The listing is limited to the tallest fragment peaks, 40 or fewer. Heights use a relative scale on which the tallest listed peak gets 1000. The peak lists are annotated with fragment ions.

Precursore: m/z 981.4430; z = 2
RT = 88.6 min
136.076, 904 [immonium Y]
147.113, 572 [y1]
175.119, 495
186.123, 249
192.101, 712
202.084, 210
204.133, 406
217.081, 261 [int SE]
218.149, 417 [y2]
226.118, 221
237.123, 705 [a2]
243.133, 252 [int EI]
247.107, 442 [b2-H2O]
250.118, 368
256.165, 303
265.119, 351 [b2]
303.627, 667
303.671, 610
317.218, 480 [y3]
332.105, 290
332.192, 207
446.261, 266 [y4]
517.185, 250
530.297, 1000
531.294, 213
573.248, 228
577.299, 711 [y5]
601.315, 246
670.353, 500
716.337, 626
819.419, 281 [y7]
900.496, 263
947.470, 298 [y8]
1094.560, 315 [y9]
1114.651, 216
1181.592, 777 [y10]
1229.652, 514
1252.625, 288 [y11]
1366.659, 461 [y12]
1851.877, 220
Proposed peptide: YTSEDNASFQEIMEVAK - firm, 99%
Modifications: none
Formula: C84H128N20O32S
Precursor mass error: -0.5 ppm
Explained intensity: 46%
Cleavages seen: 12 of 16
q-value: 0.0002
Protein match: Splicing factor ESS-2 homolog (ESS2, Q96DF8)
Location: 155-171
Taxon: Homo sapiens
Neutral mass: 1960.871 Da
Order not shown by the fragments: Y1-T2, S3-D5, E11-I12

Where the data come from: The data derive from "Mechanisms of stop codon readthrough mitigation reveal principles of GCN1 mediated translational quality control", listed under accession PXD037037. Species in the dataset: Caenorhabditis elegans and Homo sapiens. The proteins underwent trypsin digestion. The peptide ions were fragmented by HCD; the mass spectrometer was Q Exactive HF.